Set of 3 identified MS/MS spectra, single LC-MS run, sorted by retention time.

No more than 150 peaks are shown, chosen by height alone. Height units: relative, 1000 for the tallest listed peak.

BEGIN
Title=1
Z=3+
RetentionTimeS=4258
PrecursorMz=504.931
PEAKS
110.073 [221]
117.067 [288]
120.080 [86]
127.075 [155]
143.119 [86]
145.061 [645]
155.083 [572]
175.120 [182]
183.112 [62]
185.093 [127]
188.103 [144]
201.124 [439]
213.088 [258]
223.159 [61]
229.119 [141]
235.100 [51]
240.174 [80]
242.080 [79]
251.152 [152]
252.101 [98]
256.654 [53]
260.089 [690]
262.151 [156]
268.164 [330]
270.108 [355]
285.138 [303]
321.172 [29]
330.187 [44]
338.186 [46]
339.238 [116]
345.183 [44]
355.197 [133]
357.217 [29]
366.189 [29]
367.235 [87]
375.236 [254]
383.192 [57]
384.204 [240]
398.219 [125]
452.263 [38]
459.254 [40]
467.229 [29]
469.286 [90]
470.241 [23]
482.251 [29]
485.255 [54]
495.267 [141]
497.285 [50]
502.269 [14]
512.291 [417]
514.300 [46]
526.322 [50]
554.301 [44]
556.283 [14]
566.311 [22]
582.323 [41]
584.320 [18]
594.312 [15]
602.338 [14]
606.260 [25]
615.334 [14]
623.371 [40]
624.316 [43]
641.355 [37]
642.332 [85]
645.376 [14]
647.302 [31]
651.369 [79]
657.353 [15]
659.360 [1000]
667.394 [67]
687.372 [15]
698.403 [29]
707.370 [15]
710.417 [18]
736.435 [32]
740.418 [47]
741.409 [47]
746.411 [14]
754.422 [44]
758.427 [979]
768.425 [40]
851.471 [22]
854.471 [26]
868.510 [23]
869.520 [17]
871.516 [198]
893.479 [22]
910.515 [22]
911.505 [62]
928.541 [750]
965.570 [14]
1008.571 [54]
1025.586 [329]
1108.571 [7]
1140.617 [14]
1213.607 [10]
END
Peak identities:
110.073  immonium H
117.067  a2
120.080  immonium F
145.061  b2
155.083  int. PG
175.120  y1
183.112  int. LS-H2O
185.093  int. DP-CO
201.124  int. LS
213.088  int. DP
229.119  int. DI
242.080  b3-H2O
251.152  int. HL
256.654  y4++
260.089  b3
262.151  y2
268.164  int. PGI
270.108  int. DPG
285.138  int. FH
330.187  y5++
367.235  int. PGIV
375.236  y3
383.192  int. IDPG
384.204  int. VFH
398.219  int. FHL
485.255  int. FHLS
495.267  y4-NH3
497.285  int. IVFH
512.291  y4
514.300  int. PGIVF
641.355  y5-H2O
642.332  y5-NH3
659.360  y5
740.418  y6-H2O
741.409  y6-NH3
758.427  y6
871.516  y7
910.515  y8-H2O
911.505  y8-NH3
928.541  y8
1008.571  y9-NH3
1025.586  y9
1140.617  y10
Ranked matches:
- SGDIDPGIVFHLSR | 99%
Cleavages seen: 12 of 13; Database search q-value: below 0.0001; Observed mass: 1511.771 Da; Residues whose order the peaks leave open: S1-G2

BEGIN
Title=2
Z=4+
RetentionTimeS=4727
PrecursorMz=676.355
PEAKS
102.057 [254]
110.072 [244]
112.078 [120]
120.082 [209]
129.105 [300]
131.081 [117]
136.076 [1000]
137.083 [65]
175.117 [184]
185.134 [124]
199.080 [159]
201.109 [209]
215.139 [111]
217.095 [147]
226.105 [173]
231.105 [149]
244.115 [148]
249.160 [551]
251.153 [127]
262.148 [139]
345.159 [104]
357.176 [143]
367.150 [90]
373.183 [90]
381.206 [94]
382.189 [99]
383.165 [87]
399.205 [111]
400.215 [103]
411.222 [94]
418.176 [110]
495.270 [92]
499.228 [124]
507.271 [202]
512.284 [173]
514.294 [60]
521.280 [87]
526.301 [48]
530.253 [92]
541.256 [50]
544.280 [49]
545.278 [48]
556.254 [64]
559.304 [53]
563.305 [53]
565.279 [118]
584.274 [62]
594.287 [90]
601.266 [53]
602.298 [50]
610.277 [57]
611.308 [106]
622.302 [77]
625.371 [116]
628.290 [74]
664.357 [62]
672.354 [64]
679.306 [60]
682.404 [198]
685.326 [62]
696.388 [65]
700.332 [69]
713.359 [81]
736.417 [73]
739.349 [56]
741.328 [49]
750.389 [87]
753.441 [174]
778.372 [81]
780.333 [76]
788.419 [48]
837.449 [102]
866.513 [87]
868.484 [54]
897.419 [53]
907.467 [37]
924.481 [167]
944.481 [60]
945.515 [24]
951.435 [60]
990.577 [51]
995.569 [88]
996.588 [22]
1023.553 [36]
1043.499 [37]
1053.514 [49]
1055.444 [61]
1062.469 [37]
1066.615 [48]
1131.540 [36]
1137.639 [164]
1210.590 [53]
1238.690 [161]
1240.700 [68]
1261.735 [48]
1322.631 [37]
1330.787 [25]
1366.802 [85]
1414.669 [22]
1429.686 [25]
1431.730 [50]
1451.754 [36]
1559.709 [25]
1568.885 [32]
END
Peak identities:
102.057  immonium E
110.072  immonium H
136.076  immonium Y
175.117  y1
249.160  a2
262.148  y2
357.176  int. NEL
381.206  y3-H2O
382.189  y3-NH3
399.205  y3
495.270  y4-NH3
512.284  y4
544.280  b5-H2O
625.371  y5
682.404  y6
736.417  y7-NH3
753.441  y7
778.372  b7
866.513  y8
995.569  y9
1066.615  y10
1137.639  y11
1238.690  y12
1366.802  y13
1568.885  y15
Ranked matches:
- YLVEGSENELTTKTAAELAGLIHSR | 99%
Cleavages seen: 15 of 24; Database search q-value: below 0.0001; Observed mass: 2701.391 Da; Residues whose order the peaks leave open: Y1-E7, N8-L10

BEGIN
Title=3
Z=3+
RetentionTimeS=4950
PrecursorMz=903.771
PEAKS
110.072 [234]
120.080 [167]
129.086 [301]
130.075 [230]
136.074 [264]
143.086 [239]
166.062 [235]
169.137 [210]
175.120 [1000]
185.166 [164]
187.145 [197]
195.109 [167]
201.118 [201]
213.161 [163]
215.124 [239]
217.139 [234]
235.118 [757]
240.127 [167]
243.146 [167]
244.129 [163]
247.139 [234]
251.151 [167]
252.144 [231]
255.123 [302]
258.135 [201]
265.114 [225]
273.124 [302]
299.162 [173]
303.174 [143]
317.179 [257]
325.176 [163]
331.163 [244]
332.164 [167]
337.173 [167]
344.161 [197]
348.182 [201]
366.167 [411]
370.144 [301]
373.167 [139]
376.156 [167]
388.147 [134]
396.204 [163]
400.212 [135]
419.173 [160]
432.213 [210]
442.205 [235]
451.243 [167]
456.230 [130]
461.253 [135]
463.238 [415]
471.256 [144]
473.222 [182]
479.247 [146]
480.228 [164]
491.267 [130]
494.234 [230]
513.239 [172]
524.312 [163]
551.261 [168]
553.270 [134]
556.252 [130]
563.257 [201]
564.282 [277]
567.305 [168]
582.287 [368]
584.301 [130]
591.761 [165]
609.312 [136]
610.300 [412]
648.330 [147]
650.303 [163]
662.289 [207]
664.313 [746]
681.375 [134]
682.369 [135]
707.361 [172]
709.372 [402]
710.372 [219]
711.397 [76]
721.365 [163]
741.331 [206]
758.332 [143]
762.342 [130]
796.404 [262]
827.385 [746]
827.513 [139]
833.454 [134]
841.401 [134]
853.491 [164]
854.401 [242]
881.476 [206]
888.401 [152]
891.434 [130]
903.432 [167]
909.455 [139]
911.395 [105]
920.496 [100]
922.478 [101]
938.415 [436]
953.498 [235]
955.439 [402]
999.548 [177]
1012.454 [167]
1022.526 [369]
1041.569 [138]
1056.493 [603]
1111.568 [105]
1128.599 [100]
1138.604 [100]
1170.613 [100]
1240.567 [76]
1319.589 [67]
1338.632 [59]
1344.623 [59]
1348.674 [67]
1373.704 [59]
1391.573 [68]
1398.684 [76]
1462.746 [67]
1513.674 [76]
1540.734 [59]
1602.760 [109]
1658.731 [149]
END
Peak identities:
110.072  immonium H
120.080  immonium F
136.074  immonium Y
175.120  y1
217.139  a2
240.127  b4++
273.124  y2-NH3
344.161  y3-NH3
388.147  int. GTND
479.247  b4
563.257  y5
610.300  int. PHLDF
664.313  y6
707.361  b6
709.372  int. PHLDFV
710.372  int. PHLDFV 13C
827.385  y7
938.415  y8-NH3
953.498  b8
955.439  y8
1022.526  b9-H2O
1056.493  y9
Ranked matches:
- IMPHLDFVSIGTNDLTQYTMAADR | 90%
Cleavages seen: 9 of 23; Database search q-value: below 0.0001; Observed mass: 2708.291 Da; Residues whose order the peaks leave open: I1-H4, L5-D6, F7-V8, S9-L15, M20-D23

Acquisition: The specimen is from Corynebacterium glutamicum ATCC 13032. Cells disrupted by bead beating; soluble proteins digested in solution with trypsin; ultrafiltered through a 10 kDa filter; nanoLC-MS/MS shotgun (DDA) and SWATH-MS on a TripleTOF 6600. Recorded for this sample: strain: ATCC 13032; genotype: wild type; material: cells; medium: glucose minimal medium; time: late exponential phase; treatment: regular iron; dose: 36 µM iron. Proteins were subjected to digestion with trypsin. Acquired on TripleTOF 6600.